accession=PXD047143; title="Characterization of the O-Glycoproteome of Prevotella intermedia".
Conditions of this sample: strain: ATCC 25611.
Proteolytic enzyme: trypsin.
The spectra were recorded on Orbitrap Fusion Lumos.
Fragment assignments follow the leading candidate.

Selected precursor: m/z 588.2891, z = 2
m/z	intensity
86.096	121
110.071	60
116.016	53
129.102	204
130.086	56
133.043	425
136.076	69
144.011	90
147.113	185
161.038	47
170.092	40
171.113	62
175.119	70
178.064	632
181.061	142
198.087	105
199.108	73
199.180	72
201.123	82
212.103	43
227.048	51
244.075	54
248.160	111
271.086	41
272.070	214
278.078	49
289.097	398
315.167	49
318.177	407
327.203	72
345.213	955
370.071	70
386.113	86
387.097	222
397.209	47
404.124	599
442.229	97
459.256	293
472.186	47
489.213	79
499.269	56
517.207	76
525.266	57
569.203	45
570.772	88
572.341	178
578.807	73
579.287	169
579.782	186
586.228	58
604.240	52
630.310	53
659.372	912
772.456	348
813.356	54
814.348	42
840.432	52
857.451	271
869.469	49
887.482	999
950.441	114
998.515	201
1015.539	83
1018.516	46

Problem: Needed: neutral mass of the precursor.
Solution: With 1.00728 as the proton mass, (m/z − 1.00728) × 2 = 1174.564 Da.

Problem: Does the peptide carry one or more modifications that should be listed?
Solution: Yes, it is modified: carbamidomethylation on C1.

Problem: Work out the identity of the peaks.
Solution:
147.113  y_1
248.160  y_2
345.213  y_3
459.256  y_4
572.341  y_5
659.372  y_6
772.456  y_7
887.482  y_8
1015.539  y_9
289.097  b_2
404.124  b_3
517.207  b_4
604.240  b_5
129.102  y_1-H2O
130.086  y_1-NH3
327.203  y_3-H2O
442.229  y_4-NH3
869.469  y_8-H2O
998.515  y_9-NH3
499.269  y_9-H2O^2+
271.086  b_2-H2O
272.070  b_2-NH3
386.113  b_3-H2O
387.097  b_3-NH3
586.228  b_5-H2O
813.356  b_7-H2O
133.043  a_1
489.213  a_4
579.287  precursor-H2O^2+
579.782  precursor-NH3^2+
171.113  int PT-CO
199.108  int PT
201.123  int IS
212.103  int NP
315.167  int SLN
86.096  imm. L/I

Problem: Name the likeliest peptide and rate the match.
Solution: C[+57.0215]QDISLNPTK - 99%